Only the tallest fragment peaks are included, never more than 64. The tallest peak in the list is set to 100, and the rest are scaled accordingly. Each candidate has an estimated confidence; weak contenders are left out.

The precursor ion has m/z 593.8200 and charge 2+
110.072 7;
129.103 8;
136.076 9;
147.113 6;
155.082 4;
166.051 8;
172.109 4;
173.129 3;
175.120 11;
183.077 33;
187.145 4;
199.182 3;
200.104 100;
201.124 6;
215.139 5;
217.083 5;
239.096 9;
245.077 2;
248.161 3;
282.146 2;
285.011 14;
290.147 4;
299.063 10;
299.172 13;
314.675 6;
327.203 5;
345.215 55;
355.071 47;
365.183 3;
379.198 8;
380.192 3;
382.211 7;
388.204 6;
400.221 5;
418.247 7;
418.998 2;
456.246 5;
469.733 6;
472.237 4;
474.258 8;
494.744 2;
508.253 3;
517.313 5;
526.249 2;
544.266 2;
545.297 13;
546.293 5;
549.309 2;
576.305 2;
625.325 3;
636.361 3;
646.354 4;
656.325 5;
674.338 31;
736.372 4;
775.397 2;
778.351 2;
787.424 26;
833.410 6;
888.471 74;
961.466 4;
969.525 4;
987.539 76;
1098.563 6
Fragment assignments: y1-18 = 129.103 | y1 = 147.113 | a2 = 172.109 | internal VT-28 = 173.129 | b2-17 = 183.077 | internal TI-28 = 187.145 | b2 = 200.104 | internal VT = 201.124 | internal TI = 215.139 | y2 = 248.161 | b3-17 = 282.146 | b3 = 299.172 | y3-18 = 327.203 | y3 = 345.215 | b4-18 = 382.211 | b4 = 400.221 | y4-18 = 456.246 | y4 = 474.258 | y5 = 545.297 | b6-17 = 625.325 | y6-18 = 656.325 | y6 = 674.338 | y7 = 787.424 | y8 = 888.471 | y9-18 = 969.525 | y9 = 987.539 | y10-17 = 1098.563
Top hit: AQVTIEAQ(deam)PTK
Est. probability: 99%
Chemical formula: C51H87N13O19
Precursor mass error: +1.1 ppm
Cleavages seen: 9 of 10
Protein: Pregnancy-specific beta-1-glycoprotein 8 (PSG8, Q9UQ74)
Residues whose order the peaks leave open: A1-Q2

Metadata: Sample origin: Homo sapiens. Ions fragmented via HCD.